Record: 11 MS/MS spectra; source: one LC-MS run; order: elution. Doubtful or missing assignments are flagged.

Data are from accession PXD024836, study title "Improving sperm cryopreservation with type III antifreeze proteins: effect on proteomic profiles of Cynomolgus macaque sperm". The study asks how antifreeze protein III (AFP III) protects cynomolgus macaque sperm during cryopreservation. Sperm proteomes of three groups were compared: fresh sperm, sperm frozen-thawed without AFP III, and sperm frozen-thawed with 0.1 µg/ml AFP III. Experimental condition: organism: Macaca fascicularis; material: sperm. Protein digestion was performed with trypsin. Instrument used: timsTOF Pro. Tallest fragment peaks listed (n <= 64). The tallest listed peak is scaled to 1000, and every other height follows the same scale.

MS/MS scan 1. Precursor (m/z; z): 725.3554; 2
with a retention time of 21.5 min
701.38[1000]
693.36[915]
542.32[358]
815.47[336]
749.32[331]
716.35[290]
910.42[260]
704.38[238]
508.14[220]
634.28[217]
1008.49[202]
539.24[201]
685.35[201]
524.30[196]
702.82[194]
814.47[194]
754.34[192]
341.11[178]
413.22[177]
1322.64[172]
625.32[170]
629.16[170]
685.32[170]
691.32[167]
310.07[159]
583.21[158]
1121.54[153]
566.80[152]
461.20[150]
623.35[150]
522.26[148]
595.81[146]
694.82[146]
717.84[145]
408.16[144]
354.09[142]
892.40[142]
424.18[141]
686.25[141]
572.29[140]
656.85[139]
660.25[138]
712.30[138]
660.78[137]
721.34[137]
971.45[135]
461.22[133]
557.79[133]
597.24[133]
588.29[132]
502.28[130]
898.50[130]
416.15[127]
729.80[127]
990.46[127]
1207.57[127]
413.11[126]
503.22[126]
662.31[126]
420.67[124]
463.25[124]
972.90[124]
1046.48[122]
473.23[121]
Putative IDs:
  KNDMM[Oxidation]LPSGALTR (45%)
  KNDM[Oxidation]MLPSGALTR (45%)
The doubt is over which residue is modified.
Marked peaks for the leading candidate: 701.38 = y7, 749.32 = b6, 716.35 = precursor-H2O^2, 814.47 = y8, 1207.57 = y11

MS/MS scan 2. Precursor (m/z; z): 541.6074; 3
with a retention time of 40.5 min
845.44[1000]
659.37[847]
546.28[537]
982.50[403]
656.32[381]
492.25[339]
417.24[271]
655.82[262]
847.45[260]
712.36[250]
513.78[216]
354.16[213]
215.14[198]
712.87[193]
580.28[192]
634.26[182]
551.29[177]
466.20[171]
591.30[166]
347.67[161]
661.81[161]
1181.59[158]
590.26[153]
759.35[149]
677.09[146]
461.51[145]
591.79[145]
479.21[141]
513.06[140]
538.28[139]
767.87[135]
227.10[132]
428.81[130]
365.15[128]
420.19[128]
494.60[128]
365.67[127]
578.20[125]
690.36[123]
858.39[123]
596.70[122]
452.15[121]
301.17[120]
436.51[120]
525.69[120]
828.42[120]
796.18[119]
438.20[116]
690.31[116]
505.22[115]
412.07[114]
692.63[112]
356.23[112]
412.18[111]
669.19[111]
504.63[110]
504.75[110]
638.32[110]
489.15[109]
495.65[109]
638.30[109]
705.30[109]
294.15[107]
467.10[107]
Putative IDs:
  AQLEAQHWLELER (99%)
Theoretical neutral mass: 1621.8213 Da; Precursor mass error: -12.9 ppm; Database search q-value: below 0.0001
Marked peaks: 845.44 = y6, 659.37 = y5, 546.28 = y4, 982.50 = y7, 656.32 = y10^2 iso1, 417.24 = y3, 655.82 = y10^2, 712.36 = y11^2, 466.20 = internal-EAQH, 591.30 = y9^2, 1181.59 = y9, 767.87 = y12-NH3^2, 828.42 = y6-NH3

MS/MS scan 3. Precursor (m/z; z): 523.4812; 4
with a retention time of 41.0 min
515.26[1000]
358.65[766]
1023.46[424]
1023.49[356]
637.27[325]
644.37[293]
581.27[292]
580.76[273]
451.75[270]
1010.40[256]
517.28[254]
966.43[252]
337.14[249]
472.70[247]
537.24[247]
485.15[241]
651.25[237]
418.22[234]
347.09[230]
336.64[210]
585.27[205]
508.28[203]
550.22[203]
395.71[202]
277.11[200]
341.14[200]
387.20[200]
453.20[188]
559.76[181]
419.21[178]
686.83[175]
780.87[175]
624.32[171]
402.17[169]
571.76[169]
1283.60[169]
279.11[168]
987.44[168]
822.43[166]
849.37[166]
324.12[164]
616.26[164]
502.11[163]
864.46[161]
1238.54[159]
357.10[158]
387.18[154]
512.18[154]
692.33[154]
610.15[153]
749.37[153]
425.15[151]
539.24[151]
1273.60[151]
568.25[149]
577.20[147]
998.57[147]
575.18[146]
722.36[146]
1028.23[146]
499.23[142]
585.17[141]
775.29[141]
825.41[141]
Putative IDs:
  WWC[Carbamidomethyl]DAVLHGEQGHPWGR (90%)
Theoretical neutral mass: 2089.9329 Da; Precursor mass error: -17.8 ppm; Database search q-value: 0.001
Marked peaks: 515.26 = y4, 1023.49 = y9, 580.76 = y10^2, 966.43 = y8, 418.22 = y3, 419.21 = y7^2, 686.83 = y12^2, 571.76 = y10-H2O^2, 692.33 = y6-NH3, 1273.60 = y11, 722.36 = y13^2

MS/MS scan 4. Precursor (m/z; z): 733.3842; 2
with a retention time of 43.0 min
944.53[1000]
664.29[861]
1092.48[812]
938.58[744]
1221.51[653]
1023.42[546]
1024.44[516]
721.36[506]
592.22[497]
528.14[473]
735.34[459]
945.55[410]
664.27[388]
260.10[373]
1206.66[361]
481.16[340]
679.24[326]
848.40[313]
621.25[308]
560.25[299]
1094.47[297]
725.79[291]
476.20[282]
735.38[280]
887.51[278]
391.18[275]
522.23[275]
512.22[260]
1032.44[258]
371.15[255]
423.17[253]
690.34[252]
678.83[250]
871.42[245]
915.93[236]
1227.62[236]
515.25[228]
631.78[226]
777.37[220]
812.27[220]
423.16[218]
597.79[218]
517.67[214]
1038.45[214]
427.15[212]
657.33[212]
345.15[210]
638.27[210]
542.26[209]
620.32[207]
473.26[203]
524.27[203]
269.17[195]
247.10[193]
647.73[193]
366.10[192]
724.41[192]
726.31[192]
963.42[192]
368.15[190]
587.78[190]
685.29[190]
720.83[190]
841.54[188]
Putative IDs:
  MQYVGGEAVIALSK (90%)
Theoretical neutral mass: 1464.7647 Da; Precursor mass error: -7.4 ppm; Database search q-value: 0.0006
Marked peaks: 944.53 = y10, 260.10 = b2, 1206.66 = y12, 887.51 = y9, 522.23 = b4, 423.17 = b3
Probably mixed in: VFEEDALSWEDK, 2+, precursor 734.33. Ions: 391.18 = y3, 664.29 = y5, 777.37 = y6, 848.40 = y7, 1092.48 = y9, 1221.51 = y10

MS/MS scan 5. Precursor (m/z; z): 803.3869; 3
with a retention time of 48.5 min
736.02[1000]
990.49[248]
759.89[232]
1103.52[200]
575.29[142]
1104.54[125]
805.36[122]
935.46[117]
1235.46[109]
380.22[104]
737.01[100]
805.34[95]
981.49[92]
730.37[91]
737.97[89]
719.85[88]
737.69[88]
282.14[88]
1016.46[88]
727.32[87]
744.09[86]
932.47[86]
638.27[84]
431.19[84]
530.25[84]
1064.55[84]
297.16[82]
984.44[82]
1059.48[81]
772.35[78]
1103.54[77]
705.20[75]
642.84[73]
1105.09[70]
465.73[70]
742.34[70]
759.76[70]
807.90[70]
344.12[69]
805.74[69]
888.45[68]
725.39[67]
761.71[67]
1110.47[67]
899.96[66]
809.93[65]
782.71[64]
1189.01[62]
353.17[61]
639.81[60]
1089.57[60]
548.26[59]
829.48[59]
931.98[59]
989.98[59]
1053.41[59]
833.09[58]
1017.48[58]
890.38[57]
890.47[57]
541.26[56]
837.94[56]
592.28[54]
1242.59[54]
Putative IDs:
  TTPMDSTGVPHILEHTVLC[Carbamidomethyl]GSR (90%)
Theoretical neutral mass: 2407.1624 Da; Precursor mass error: -9.8 ppm; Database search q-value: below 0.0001
Marked peaks: 736.02 = y20^3, 759.89 = y13^2, 282.14 = b3-H2O, 431.19 = b4, 1103.54 = y20^2, 642.84 = y11^2, 888.45 = y16^2, 899.96 = b17-H2O^2, 931.98 = y17^2, 890.38 = b9, 837.94 = y15^2, 592.28 = y5

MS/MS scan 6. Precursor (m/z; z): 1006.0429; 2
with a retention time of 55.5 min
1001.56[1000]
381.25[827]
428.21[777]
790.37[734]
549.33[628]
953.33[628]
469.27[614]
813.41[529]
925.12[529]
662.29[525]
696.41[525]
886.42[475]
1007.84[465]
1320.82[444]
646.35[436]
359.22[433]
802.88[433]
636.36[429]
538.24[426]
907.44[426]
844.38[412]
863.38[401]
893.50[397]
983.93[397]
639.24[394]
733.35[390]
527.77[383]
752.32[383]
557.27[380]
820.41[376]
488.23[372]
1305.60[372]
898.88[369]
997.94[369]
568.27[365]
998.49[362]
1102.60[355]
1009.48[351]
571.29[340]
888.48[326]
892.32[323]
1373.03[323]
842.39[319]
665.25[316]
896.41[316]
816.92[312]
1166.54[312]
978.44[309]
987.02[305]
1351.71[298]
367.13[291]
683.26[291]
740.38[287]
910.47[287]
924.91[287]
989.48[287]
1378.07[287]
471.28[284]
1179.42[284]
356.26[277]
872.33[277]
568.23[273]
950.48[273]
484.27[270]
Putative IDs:
  LPAVPASSWTPPPGLAPPQK (90%)
Theoretical neutral mass: 2010.0938 Da; Precursor mass error: -11.2 ppm; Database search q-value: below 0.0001
Marked peaks: 1001.56 = y10, 381.25 = b4, 549.33 = b6, 469.27 = y4, 636.36 = b7, 1102.60 = y11

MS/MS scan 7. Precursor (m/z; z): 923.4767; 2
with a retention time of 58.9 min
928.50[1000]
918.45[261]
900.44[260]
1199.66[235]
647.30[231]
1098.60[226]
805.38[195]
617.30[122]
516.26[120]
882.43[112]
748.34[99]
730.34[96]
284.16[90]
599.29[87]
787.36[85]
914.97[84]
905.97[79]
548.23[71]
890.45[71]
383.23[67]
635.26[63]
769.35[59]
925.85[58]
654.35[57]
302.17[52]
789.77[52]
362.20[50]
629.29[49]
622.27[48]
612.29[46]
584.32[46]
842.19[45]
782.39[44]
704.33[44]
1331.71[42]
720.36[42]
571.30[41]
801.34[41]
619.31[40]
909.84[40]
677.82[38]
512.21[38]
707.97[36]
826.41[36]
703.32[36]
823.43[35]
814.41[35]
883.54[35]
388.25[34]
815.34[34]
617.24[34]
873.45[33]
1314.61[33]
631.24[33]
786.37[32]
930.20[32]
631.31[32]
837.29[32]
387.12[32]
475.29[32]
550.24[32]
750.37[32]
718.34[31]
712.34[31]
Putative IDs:
  LSTVDMTGIPTLDNLQK (99%)
Theoretical neutral mass: 1844.9554 Da; Precursor mass error: -8.9 ppm; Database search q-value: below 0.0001
Marked peaks: 928.50 = y8, 918.45 = b9, 900.44 = b9-H2O, 1199.66 = y11, 647.30 = b6, 1098.60 = y10, 805.38 = b8, 516.26 = b5, 748.34 = b7, 730.34 = b7-H2O, 284.16 = b3-H2O, 787.36 = b8-H2O, 914.97 = precursor-NH3^2, 383.23 = b4-H2O, 302.17 = b3, 629.29 = b6-H2O, 823.43 = y15^2, 814.41 = y15-H2O^2, 388.25 = y3

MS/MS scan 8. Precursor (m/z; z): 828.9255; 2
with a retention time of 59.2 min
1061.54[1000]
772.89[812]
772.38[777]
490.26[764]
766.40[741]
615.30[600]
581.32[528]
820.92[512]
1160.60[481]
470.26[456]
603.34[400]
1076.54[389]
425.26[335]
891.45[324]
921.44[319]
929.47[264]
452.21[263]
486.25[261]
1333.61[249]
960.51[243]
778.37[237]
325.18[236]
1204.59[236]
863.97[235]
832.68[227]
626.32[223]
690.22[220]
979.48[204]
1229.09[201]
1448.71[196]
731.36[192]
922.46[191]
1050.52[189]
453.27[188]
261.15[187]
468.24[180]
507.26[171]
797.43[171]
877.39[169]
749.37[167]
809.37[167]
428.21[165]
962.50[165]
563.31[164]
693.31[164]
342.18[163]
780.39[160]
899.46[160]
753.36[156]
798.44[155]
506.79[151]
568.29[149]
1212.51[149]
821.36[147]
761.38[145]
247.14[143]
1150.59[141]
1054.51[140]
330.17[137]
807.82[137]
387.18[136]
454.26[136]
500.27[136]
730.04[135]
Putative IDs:
  LPIEQFYYLTQNK (99%)
Theoretical neutral mass: 1655.8559 Da; Precursor mass error: -11.7 ppm; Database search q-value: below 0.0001
Marked peaks: 772.38 = y12^2, 490.26 = y4, 766.40 = y6, 615.30 = internal-PIEQF, 581.32 = b5, 603.34 = y5, 1076.54 = y8, 891.45 = b7, 929.47 = y7, 778.37 = internal-PIEQFY, 1204.59 = y9, 453.27 = b4, 261.15 = y2, 468.24 = internal-PIEQ, 563.31 = b5-H2O, 1054.51 = b8

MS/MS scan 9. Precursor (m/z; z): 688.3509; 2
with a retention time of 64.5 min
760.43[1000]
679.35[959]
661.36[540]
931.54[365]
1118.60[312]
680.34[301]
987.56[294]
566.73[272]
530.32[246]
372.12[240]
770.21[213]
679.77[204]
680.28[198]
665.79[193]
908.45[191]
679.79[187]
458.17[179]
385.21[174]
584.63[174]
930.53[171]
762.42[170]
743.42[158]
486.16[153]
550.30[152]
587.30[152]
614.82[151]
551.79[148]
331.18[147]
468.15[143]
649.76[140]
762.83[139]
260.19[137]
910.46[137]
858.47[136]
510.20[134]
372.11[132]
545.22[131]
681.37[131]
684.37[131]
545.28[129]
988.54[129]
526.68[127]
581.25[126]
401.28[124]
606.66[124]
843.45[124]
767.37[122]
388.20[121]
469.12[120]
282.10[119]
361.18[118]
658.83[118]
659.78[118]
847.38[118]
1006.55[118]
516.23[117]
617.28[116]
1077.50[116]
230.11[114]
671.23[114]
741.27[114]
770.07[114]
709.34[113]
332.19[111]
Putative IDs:
  QEMGGIVMELIR (99%)
Theoretical neutral mass: 1374.6999 Da; Precursor mass error: -9.2 ppm; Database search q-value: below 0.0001
Marked peaks: 760.43 = y6, 679.35 = precursor-H2O^2, 661.36 = y5, 1118.60 = y10, 987.56 = y9, 530.32 = y4, 372.12 = b3-NH3, 930.53 = y8, 743.42 = y6-NH3, 486.16 = b5-NH3, 401.28 = y3, 230.11 = a2

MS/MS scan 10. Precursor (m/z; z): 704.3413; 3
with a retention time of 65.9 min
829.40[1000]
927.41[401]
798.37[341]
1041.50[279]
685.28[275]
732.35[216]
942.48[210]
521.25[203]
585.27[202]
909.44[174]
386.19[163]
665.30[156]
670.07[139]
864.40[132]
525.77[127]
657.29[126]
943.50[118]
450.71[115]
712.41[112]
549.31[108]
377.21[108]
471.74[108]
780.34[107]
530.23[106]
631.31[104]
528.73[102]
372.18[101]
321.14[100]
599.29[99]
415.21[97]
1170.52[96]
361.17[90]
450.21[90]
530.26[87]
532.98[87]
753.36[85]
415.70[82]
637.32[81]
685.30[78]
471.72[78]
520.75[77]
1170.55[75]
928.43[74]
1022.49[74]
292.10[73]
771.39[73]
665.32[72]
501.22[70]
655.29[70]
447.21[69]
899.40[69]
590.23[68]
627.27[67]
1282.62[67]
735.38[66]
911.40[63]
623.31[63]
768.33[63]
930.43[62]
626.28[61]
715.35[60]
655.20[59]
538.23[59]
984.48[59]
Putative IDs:
  FDGDHLLEIELPTTYYGK (99%)
Theoretical neutral mass: 2110.0259 Da; Precursor mass error: -11.3 ppm; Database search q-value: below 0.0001
Marked peaks: 829.40 = y7, 927.41 = b8, 798.37 = b7, 732.35 = y6, 942.48 = y8, 585.27 = b10^2, 471.74 = y8^2, 631.31 = y5, 415.21 = y7^2, 530.26 = y4, 685.30 = b6, 520.75 = b9^2, 1022.49 = b9-H2O, 1282.62 = b11

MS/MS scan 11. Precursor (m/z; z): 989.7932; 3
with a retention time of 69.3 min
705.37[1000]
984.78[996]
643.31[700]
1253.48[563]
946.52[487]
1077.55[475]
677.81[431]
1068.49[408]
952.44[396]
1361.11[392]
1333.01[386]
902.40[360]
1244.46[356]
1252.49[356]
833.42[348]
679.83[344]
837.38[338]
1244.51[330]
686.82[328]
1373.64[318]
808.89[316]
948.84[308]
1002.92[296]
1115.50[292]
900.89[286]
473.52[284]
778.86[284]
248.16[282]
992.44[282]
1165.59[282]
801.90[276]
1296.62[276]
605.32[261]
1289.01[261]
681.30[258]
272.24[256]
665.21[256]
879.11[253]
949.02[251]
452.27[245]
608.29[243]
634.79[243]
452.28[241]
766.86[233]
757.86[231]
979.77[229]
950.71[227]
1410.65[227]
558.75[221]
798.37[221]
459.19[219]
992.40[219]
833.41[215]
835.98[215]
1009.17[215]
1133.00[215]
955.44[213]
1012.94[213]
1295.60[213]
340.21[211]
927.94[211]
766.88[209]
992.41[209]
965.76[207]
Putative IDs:
  NHSVAESLNYVASWNMSMLQTQDITK (90%)
Theoretical neutral mass: 2966.3902 Da; Precursor mass error: -10.9 ppm; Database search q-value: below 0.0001
Marked peaks: 705.37 = y6, 643.31 = b12^2, 1077.55 = y9, 677.81 = b13-H2O^2, 952.44 = b9, 902.40 = b16^2, 833.42 = y7, 686.82 = b13^2, 1002.92 = b18-NH3^2, 1115.50 = b10, 248.16 = y2, 634.79 = b12-NH3^2, 798.37 = y13^2, 459.19 = internal-ASWN